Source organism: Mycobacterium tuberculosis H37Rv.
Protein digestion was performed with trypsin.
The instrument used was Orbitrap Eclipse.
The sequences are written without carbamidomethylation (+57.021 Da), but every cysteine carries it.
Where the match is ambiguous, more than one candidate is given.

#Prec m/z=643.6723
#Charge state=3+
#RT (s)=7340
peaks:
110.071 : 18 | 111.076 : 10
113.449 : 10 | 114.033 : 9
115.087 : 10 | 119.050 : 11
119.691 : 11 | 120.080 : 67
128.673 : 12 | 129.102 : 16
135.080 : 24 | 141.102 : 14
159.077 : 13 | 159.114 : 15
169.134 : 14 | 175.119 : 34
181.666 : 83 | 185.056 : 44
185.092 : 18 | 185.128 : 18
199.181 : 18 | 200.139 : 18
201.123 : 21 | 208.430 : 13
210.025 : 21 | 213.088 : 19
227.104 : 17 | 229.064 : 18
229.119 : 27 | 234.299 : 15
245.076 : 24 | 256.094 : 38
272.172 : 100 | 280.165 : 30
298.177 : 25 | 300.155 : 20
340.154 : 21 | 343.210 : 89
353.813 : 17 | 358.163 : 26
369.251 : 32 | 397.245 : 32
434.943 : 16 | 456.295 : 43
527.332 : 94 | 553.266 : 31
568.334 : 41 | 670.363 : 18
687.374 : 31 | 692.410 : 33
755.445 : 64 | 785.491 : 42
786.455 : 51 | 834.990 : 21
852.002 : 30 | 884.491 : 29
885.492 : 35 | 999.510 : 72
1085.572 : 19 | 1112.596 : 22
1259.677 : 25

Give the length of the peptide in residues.
Its length is 18 residues.

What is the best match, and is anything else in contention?
DSAPSLVFLDELDALAPR
Assignment confidence: high

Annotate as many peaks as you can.
mz,ion
120.080,imm(F)
159.077,SA internal
175.119,y1
185.056,b2-H2O
185.092,PS internal
185.128,AL internal
201.123,SL internal
229.119,LD internal
245.076,DE internal
256.094,b3-H2O
272.172,y2
280.165,PSL-H2O internal
298.177,PSL internal
300.155,LDA internal
340.154,LDE-H2O internal
343.210,y3
358.163,LDE internal
397.245,PSLV internal
456.295,y4
527.332,y5
553.266,b6-H2O
755.445,y7
884.491,y8
999.510,y9
1112.596,y10
1259.677,y11

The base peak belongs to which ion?
Ion y2 is the peak at m/z 272.172: the last 2 residues (PR), charge 1+.